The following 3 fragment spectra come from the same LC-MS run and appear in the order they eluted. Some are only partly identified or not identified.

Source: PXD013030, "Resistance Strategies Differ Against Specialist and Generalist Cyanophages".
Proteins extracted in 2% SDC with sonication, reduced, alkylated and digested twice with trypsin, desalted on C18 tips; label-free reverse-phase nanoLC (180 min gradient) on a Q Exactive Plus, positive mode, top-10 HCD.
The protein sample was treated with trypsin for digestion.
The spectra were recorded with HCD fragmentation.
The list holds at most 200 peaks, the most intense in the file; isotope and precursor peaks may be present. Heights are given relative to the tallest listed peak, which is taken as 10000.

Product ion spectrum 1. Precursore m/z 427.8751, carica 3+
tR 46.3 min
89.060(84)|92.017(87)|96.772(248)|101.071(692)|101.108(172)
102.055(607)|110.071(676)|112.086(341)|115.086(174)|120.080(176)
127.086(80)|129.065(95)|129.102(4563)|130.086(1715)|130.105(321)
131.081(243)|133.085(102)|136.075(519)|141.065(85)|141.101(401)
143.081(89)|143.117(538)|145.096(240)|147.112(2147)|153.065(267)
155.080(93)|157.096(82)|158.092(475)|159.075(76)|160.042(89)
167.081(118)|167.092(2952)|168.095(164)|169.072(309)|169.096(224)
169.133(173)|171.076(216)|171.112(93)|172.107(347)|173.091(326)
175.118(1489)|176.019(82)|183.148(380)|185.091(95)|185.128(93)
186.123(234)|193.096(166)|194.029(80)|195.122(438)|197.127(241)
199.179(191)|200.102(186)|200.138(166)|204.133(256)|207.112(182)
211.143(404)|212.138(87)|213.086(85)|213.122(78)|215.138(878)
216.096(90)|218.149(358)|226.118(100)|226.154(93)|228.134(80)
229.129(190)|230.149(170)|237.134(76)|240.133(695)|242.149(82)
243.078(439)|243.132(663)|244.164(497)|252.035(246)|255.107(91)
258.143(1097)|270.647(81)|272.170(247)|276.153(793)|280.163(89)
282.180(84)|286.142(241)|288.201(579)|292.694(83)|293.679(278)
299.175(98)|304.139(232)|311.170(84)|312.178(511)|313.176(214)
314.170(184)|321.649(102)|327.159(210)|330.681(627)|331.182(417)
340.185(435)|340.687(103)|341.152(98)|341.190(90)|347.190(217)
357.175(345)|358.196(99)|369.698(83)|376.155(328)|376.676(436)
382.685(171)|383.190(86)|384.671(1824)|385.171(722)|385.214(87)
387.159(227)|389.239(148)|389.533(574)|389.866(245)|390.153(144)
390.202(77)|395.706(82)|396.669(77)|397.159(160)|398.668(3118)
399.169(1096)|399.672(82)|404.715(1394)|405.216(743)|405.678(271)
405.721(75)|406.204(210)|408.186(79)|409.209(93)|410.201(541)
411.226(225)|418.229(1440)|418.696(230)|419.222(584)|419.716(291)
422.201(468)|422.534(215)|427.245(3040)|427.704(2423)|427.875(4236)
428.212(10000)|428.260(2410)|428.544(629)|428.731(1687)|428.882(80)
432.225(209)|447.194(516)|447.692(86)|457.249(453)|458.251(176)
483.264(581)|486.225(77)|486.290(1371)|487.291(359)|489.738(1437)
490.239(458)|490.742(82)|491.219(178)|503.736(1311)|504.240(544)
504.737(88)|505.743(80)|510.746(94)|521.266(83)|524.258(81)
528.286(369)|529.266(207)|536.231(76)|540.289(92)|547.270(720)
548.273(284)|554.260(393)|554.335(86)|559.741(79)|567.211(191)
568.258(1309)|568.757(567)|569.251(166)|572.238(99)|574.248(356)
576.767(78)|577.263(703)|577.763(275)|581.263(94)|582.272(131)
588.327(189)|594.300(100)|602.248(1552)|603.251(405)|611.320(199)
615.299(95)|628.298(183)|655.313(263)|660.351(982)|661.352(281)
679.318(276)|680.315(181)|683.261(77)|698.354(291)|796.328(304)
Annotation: y1 at 147.112; y2 at 276.153; y3 at 389.239; y3^2 at 195.122; y4 at 486.290; y6^2 at 404.715; y9^3 at 389.533; b3 at 387.159; b5 at 602.248; b6 at 796.328; b6^2 at 398.668; b7^2 at 447.194; b8^2 at 503.736; b9^2 at 568.258; y1-H2O at 129.102; y1-NH3 at 130.086; y2-H2O at 258.143; b2-NH3 at 255.107; b6-NH3^2 at 390.153; b9-NH3^2 at 559.741; precursor-NH3^3 at 422.201; precursor^3 at 427.875; int. PIE at 340.185; immonium Q at 101.071; immonium K at 101.108; immonium E at 102.055; immonium H at 110.071; immonium R-NH3 at 112.086; y1-H2O isotope at 130.105; int. PIE isotope at 341.190; y9^3 isotope at 389.866; y9^3 2nd isotope at 390.202; b6^2 isotope at 399.169; b6^2 2nd isotope at 399.672; y6^2 isotope at 405.216; y6^2 2nd isotope at 405.721; precursor-NH3^3 isotope at 422.534; b7^2 isotope at 447.692; y4 isotope at 487.291; b8^2 isotope at 504.240; b8^2 2nd isotope at 504.737; b9^2 isotope at 568.757; b5 isotope at 603.251
Peptide candidates:
* DRDSQH[Carbamidomethyl]PIEK - medium, 75%

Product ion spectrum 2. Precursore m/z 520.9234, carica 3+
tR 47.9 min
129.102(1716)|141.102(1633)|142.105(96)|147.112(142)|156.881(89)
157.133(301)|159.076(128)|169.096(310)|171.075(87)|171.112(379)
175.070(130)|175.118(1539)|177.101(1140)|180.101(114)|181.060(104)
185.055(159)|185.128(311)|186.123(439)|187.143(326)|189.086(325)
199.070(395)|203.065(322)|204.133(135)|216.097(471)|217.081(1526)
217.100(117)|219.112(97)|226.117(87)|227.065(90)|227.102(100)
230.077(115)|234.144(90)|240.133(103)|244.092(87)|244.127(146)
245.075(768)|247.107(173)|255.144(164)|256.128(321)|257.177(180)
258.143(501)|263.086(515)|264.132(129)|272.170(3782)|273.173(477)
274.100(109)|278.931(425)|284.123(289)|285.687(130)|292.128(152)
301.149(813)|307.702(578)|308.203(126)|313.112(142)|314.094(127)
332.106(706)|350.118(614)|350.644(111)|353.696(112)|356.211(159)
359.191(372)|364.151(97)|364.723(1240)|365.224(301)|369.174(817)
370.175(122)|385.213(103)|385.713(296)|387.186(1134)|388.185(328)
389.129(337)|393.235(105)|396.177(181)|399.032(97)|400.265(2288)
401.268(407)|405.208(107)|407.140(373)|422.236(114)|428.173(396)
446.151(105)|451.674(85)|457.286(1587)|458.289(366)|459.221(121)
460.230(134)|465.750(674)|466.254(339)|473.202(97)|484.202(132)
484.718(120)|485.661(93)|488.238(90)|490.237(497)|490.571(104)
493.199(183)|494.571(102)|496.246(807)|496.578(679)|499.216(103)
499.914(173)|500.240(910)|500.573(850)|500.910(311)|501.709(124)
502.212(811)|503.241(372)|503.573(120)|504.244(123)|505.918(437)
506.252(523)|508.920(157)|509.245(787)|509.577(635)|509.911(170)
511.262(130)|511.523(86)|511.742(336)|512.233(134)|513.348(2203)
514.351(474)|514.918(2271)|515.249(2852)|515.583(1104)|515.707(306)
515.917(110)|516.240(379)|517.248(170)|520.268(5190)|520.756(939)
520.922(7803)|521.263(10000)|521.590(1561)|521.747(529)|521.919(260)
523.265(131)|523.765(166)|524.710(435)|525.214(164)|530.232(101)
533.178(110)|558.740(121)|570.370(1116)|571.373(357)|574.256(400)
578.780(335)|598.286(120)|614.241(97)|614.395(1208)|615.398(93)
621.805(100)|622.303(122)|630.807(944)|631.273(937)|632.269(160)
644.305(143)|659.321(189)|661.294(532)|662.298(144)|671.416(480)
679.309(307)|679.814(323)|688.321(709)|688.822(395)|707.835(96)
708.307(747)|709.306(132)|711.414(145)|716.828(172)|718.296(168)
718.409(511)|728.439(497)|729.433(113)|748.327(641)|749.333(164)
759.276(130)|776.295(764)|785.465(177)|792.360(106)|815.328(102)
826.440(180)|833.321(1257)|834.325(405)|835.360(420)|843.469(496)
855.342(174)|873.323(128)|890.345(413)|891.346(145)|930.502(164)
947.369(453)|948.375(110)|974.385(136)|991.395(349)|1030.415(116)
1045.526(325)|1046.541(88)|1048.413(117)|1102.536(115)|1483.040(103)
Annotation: y1 at 175.118; y2 at 272.170; y3 at 400.265; y4 at 513.348; y4^2 at 257.177; y5 at 614.395; y5^2 at 307.702; y6 at 728.439; y6^2 at 364.723; y7 at 843.469; y7^2 at 422.236; y8 at 930.502; y8^2 at 465.750; y9 at 1045.526; y9^2 at 523.265; y11^2 at 630.807; y12^2 at 688.321; y12^3 at 459.221; b1 at 186.123; b2 at 301.149; b4 at 516.240; b6 at 718.296; b7 at 833.321; b8 at 947.369; b9 at 1048.413; b9^2 at 524.710; y2-NH3 at 255.144; y6-NH3 at 711.414; y6-NH3^2 at 356.211; y7-NH3 at 826.440; y10-NH3^2 at 578.780; y11-H2O^2 at 621.805; y11-NH3^2 at 622.303; y12-NH3^2 at 679.814; b2-NH3 at 284.123; b4-NH3 at 499.216; b5-NH3 at 614.241; b6-H2O^2 at 350.644; b9-H2O^2 at 515.707; precursor-H2O^3 at 514.918; precursor-NH3^3 at 515.249; precursor^3 at 520.922; int. DS-CO at 175.070; int. DS-H2O at 185.055; int. DS at 203.065; int. SQ at 216.097; int. DN at 230.077; int. QD at 244.092; int. DSQD at 446.151; int. SQ isotope at 217.100; y2 isotope at 273.173; y5^2 isotope at 308.203; y6^2 isotope at 365.224; y3 isotope at 401.268; y8^2 isotope at 466.254; y4 isotope at 514.351; precursor-NH3^3 isotope at 515.583; precursor-NH3^3 2nd isotope at 515.917; b4 isotope at 517.248; y9^2 isotope at 523.765; b9^2 isotope at 525.214; y5 isotope at 615.398; y12^2 isotope at 688.822; b7 isotope at 834.325; b8 isotope at 948.375
Peptide candidates:
* [Carbamidomethyl]-KDSQDSDNTIKPR - low, 45%
* K[Carbamidomethyl]DSQDSDNTIKPR - low, 40%

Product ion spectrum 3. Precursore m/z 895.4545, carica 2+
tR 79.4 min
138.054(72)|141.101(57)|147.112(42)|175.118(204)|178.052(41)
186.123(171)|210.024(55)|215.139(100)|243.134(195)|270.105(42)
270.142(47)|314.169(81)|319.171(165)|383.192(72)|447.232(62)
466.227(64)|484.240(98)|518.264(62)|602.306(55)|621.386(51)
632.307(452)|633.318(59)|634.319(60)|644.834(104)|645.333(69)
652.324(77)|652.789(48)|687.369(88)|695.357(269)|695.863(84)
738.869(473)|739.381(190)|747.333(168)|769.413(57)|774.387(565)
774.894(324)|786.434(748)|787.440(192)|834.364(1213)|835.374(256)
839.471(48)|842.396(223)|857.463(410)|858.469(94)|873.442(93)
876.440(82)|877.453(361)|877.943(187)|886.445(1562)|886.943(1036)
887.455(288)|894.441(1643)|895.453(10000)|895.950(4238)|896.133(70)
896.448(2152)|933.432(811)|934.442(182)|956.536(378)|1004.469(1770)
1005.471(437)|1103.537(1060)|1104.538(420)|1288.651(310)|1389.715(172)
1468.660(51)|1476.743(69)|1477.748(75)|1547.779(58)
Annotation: y1 at 175.118; y3 at 319.171; y4 at 447.232; y5 at 518.264; y6 at 632.307; y7 at 747.333; y8 at 834.364; y9 at 933.432; y10 at 1004.469; y11 at 1103.537; y12 at 1288.651; y12^2 at 644.834; y13 at 1389.715; y13^2 at 695.357; y14 at 1476.743; y14^2 at 738.869; y15 at 1547.779; y15^2 at 774.387; b2 at 243.134; b3 at 314.169; b6 at 687.369; b7 at 786.434; b8 at 857.463; b9 at 956.536; b4-H2O at 383.192; b5-H2O at 484.240; b7-NH3 at 769.413; a2 at 215.139; precursor-H2O^2 at 886.445; precursor^2 at 895.453; y12^2 isotope at 645.333; y13^2 isotope at 695.863; y15^2 isotope at 774.894; b7 isotope at 787.440; y8 isotope at 835.374; b8 isotope at 858.469; precursor-H2O^2 isotope at 886.943; precursor^2 isotope at 895.950; precursor^2 2nd isotope at 896.448; y9 isotope at 934.442; y10 isotope at 1005.471; y11 isotope at 1104.538; y14 isotope at 1477.748
Peptide candidates:
* ELASTK[Carbamidomethyl]VAVSDNAQGSR - fairly high, 90%
Modifications: carbamidomethylation on K6
Elemental formula: C72H124N24O29
Explained intensity: 88%
Backbone bonds with an ion: 14 of 16